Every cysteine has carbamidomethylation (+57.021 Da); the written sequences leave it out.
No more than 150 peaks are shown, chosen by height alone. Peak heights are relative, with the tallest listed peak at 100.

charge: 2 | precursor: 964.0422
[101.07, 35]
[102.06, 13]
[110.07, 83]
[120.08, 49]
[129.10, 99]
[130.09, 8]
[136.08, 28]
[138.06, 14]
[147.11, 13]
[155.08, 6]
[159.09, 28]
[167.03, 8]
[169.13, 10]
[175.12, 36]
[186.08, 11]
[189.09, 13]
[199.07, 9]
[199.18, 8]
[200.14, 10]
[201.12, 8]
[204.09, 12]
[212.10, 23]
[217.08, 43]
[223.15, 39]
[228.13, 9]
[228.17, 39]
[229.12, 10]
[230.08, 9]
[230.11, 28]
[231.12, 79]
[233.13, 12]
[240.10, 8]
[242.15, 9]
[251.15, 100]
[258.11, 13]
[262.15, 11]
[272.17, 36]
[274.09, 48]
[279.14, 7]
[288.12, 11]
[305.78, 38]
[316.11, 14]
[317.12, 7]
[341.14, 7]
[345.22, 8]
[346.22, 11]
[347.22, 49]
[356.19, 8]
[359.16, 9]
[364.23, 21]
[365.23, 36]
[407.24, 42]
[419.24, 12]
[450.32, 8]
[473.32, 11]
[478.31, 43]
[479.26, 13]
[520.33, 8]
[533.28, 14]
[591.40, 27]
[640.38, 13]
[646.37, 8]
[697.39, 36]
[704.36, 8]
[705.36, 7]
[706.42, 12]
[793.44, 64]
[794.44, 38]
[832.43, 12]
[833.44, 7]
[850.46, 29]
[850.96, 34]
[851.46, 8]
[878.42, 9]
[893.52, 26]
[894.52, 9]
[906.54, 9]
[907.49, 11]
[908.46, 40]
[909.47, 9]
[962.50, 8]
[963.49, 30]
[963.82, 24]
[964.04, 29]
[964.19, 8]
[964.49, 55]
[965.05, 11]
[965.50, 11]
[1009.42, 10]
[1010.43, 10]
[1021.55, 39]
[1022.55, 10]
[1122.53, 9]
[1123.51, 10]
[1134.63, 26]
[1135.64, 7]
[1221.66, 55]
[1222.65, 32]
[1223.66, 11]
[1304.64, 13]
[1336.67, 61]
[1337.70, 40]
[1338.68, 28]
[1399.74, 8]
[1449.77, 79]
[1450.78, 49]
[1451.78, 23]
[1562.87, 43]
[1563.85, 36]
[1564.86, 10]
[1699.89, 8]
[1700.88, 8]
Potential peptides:
1. VKHLIDSLIDFLNFPR (prob. 99%)
Modifications: none; Chemical formula: C91H143N23O23; Error: -1.5 ppm; Intensity explained: 52%; Bonds covered: 13 of 15; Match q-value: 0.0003; Species: Homo sapiens; Order not shown by the fragments: V1-K2, D10-F11
Fragment matches: 175.12 y1; 272.17 y2; 419.24 y3; 533.28 y4; 646.37 y5; 908.46 y7; 1021.55 y8; 1134.63 y9; 1221.66 y10; 1336.67 y11; 1449.77 y12; 1562.87 y13; 1699.89 y14; 850.46 y14²⁺; 228.17 b2; 365.23 b3; 478.31 b4; 591.40 b5; 706.42 b6; 793.44 b7; 906.54 b8; 347.22 b3-H2O; 964.04 parent²⁺; 200.14 int LN-CO; 201.12 int SL; 223.15 int HL-CO; 228.13 int LN; 229.12 int ID; 251.15 int HL; 364.23 int HLI; 479.26 int HLID; 110.07 immonium H; 120.08 immonium F; 794.44 b7 M+1; 850.96 y14²⁺ M+1; 851.46 y14²⁺ M+2; 909.47 y7 M+1; 1022.55 y8 M+1; 1222.65 y10 M+1; 1223.66 y10 M+2; 1450.78 y12 M+1; 1451.78 y12 M+2; 1700.88 y14 M+1

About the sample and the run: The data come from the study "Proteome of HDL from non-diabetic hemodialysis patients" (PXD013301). The sample originates from Homo sapiens. Recorded for this sample: material: HDL from plasma; clinical group: hemodialysis, non-diabetic. Protease for the digest: trypsin. The peptides were measured on Q Exactive.